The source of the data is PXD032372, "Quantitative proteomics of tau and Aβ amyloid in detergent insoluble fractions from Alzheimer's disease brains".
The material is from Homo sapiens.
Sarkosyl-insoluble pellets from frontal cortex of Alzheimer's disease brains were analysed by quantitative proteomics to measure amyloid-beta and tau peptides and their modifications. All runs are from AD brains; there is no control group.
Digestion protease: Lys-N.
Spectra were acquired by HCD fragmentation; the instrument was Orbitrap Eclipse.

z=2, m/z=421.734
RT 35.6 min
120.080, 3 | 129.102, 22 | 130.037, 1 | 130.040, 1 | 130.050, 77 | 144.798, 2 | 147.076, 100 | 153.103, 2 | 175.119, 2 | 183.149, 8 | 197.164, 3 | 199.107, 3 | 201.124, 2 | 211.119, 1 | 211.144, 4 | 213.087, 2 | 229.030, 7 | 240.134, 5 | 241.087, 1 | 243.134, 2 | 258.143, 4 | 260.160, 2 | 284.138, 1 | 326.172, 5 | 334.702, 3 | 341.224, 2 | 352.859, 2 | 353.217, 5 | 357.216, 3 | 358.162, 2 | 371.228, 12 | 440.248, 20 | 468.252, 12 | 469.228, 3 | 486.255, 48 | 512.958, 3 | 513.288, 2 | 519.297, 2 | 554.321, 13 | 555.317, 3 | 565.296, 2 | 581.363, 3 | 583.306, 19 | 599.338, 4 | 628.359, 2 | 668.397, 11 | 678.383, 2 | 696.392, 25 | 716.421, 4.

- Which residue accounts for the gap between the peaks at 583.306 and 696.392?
  It works out to 113.086, which fits leucine or isoleucine (L/I) (residue mass 113.084).

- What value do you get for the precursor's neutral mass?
  Multiplying (m/z − 1.00728) by 2 gives a neutral mass of 841.453 Da.

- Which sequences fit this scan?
  KELDPIQ - secure

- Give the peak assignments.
  147.076  y1
260.160  y2
357.216  y3
258.143  b2
371.228  b3
486.255  b4
583.306  b5
696.392  b6
130.050  y1-NH3
243.134  y2-NH3
240.134  b2-H2O
353.217  b3-H2O
469.228  b4-NH3
565.296  b5-H2O
678.383  b6-H2O
555.317  a5
668.397  a6
183.149  internal PI-CO
211.144  internal PI
213.087  internal DP
326.172  internal LDP
358.162  internal ELD

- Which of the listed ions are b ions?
  b2, b3, b4, b5 and b6.

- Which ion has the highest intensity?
  m/z 147.076 represents y1, namely the last residue (Q), charge 1+.